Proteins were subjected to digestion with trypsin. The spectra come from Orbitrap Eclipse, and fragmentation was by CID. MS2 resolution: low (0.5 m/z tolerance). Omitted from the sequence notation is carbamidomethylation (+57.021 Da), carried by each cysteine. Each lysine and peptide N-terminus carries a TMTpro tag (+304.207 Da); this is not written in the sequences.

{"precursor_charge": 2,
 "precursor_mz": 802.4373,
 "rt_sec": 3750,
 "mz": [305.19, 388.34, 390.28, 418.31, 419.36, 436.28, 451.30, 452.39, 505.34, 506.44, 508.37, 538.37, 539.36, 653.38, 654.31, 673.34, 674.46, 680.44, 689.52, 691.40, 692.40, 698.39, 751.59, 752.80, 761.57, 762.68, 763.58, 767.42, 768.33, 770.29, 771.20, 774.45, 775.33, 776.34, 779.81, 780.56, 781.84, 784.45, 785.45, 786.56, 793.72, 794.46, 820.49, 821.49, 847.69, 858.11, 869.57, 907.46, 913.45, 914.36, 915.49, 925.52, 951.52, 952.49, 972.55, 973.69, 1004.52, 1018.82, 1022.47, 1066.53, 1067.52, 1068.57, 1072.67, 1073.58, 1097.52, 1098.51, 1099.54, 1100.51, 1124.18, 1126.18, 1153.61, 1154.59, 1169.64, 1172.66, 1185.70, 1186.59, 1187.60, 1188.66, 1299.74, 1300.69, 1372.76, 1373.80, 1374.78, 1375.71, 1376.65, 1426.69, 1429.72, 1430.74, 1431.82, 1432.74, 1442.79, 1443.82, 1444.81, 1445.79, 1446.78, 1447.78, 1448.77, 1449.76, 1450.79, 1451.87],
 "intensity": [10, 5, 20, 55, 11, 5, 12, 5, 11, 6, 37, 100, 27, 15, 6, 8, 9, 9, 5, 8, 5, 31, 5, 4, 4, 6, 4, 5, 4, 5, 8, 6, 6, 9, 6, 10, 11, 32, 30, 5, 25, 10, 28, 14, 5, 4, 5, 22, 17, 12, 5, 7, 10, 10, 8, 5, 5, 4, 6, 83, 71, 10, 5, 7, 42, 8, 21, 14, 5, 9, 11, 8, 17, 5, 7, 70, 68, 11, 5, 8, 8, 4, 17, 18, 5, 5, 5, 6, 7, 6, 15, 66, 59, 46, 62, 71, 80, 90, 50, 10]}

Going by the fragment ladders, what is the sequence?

The neutral mass of the precursor (m/z 802.4373, 2+) is 1602.860 Da.

Reading from the C-terminal end, the y series starts at water plus a proton (19.018):
y1 451.30: +432.28 = K(+304.21)
y2 538.37: +87.07 = S
y3 653.38: +115.01 = D
y4 784.45: +131.07 = M
y5 913.45: +129.00 = E
y6 1099.54: +186.09 = W
y7 1186.59: +87.05 = S
What remains between the final y ion and the whole peptide (MH+)? 417.28 = L/I with the terminal +304.21

b ions read from the N-terminal end; the starting point is a proton (1.007):
b1 418.31: +417.30 = L/I with the terminal +304.21
b2 505.34: +87.03 = S
b3 691.40: +186.06 = W
b4 820.49: +129.09 = E
b5 951.52: +131.03 = M
b6 1066.53: +115.01 = D
b7 1153.61: +87.08 = S
Interval from the last b ion to the full peptide (MH+ less H2O): 432.25 = K(+304.21)

The spectrum matches ISWEMDSK, whose calculated mass is 1602.857 Da. Telling L from I takes more than these masses.

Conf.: 99%
Matched peaks: 390.28 (a1+), 418.31 (b1+), 419.36 (b1+ isotope), 451.30 (y1+), 505.34 (b2+), 538.37 (y2+), 539.36 (y2+ isotope), 653.38 (y3+), 654.31 (y3+ isotope), 673.34 (b3-H2O+), 691.40 (b3+), 767.42 (y4-NH3+), 784.45 (y4+), 793.72 (precursor-H2O++), 820.49 (b4+), 821.49 (b4+ isotope), 913.45 (y5+), 914.36 (y5+ isotope), 951.52 (b5+), 1066.53 (b6+), 1067.52 (b6+ isotope), 1099.54 (y6+), 1100.51 (y6+ isotope), 1153.61 (b7+), 1154.59 (b7+ isotope), 1169.64 (y7-NH3+), 1186.59 (y7+)